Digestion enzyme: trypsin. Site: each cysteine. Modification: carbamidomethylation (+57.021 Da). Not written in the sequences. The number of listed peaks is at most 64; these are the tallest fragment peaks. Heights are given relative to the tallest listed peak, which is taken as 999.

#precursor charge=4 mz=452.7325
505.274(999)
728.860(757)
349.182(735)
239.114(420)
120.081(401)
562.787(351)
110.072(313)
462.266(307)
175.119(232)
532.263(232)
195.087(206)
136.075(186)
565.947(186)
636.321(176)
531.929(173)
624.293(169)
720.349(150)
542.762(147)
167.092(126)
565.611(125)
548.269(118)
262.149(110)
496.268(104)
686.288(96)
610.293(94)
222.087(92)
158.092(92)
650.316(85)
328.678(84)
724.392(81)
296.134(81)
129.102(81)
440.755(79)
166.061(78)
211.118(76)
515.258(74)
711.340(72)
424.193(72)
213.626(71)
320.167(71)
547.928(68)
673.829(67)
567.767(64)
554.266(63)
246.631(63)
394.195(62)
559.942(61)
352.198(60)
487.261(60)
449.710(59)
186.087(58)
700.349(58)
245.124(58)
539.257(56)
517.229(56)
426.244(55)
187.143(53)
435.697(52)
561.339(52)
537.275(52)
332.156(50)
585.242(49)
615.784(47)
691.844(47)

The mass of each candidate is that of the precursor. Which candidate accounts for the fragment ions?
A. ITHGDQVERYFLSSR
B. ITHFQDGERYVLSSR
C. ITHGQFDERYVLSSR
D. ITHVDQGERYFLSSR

Candidate C.

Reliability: very strong, 99%
Peak annotations: 505.274 y_8^2 | 728.860 y_12^2 | 349.182 y_3 | 239.114 int(TH) | 120.081 imm F | 562.787 y_9^2 | 110.072 imm H | 462.266 y_4 | 175.119 y_1 | 532.263 y_13^3 isotope | 195.087 int(HG) | 136.075 imm Y | 565.947 y_14^3 isotope | 636.321 y_10^2 | 531.929 y_13^3 | 624.293 b_10^2 | 720.349 y_12-NH3^2 | 542.762 b_9^2 | 167.092 int(HG-CO) | 565.611 y_14^3 | 262.149 y_2 | 496.268 y_8-H2O^2 | 158.092 y_1-NH3 | 724.392 y_6 | 296.134 int(THG) | 440.755 y_7^2 | 211.118 int(TH-CO) | 424.193 int(THGQ) | 673.829 b_11^2 | 352.198 b_3 | 186.087 int(GQ) | 700.349 y_11^2 | 245.124 y_2-NH3 | 187.143 a_2 | 561.339 y_5 | 537.275 b_5 | 332.156 y_3-NH3 | 615.784 b_10-NH3^2 | 691.844 y_11-NH3^2